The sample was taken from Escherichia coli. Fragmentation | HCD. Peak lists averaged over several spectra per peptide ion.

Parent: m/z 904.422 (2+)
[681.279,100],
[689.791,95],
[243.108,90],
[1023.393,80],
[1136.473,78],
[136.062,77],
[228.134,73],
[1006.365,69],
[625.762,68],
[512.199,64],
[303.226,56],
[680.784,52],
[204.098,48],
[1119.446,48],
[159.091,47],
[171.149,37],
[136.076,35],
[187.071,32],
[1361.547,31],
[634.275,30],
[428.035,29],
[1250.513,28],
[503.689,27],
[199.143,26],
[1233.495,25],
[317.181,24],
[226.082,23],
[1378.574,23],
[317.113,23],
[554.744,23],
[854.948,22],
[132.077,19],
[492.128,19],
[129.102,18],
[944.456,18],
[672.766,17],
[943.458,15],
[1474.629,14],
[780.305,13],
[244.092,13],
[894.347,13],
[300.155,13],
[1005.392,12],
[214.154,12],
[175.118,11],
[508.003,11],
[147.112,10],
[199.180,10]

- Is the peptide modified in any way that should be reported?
  Yes. Modification list: phosphorylation on Y2.

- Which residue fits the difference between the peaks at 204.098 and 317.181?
  A gap of 113.083 fits leucine or isoleucine (L/I), residue mass 113.084.

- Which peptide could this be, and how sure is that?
  QY(ph)HLSANEINQIINA
Match confidence: 99%
Alternative assignments: n/a

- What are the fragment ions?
  204.098 y2; 317.181 y3; 780.305 b6; 894.347 b7; 1023.393 b8; 512.199 b8(2+); 1136.473 b9; 1250.513 b10; 625.762 b10(2+); 1378.574 b11; 689.791 b11(2+); 187.071 y2-NH3; 300.155 y3-NH3; 492.128 b3-NH3; 1006.365 b8-NH3; 503.689 b8-NH3(2+); 1119.446 b9-NH3; 1233.495 b10-NH3; 1361.547 b11-NH3; 680.784 b11-H2O(2+); 681.279 b11-NH3(2+); 1474.629 b12-NH3; 226.082 internal-NE-H2O; 228.134 internal-IN; 243.108 internal-NQ; 244.092 internal-NE; 136.076 imm Y

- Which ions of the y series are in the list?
  y2 and y3.

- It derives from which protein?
  UPF0304 protein YfbU (yfbU, P0A8W8), residues 150 to 164.

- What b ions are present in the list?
  b6, b7, b8, b9, b10 and b11.